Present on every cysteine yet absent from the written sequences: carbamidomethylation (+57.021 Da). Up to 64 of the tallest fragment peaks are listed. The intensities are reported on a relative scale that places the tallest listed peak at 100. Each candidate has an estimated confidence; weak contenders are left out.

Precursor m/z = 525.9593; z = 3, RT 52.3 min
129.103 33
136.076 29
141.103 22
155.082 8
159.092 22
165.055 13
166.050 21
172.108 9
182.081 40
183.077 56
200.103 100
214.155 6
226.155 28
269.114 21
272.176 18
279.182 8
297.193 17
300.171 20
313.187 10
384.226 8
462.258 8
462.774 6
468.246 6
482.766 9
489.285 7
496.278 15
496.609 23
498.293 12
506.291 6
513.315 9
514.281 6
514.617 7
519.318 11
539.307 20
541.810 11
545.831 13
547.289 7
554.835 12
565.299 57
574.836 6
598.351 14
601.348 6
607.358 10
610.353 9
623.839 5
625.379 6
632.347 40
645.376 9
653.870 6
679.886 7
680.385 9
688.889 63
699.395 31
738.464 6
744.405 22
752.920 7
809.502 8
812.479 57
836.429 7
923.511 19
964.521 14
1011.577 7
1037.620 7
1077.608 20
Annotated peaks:
Y immonium	136.076
W immonium	159.092
a2+	172.108
y1+	182.081
b2-NH3+	183.077
b2+	200.103
int(PK)	226.155
y2+	269.114
int(LW-CO)	272.176
int(PKA)	297.193
int(LW)	300.171
b3+	313.187
int(PKAS)	384.226
y4+	468.246
y8++	482.766
b8++	506.291
int(LKRD)	513.315
y9++	539.307
y5-H2O+	547.289
y5+	565.299
b10-NH3++	610.353
y10-NH3++	623.839
y10++	632.347
b11-H2O++	645.376
y11-H2O++	679.886
y11-H2O++ isotope	680.385
y11++	688.889
y12-NH3++	744.405
y12++	752.920
y7+	836.429
y8+	964.521
b8+	1011.577
y9+	1077.608
Putative IDs:
* AQLWLKRDPKASY (prob. 99%)
Modified residues: none
Chemical formula: C73H114N20O19
Bonds covered: 10 of 12
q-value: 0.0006
Termini: one end was not made by the enzyme
Order not fixed by the main ion series: R7-D8, K10-A11

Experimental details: Digestion was done with Asp-N. Precursors were fragmented using HCD; instrument: Orbitrap Exploris 480.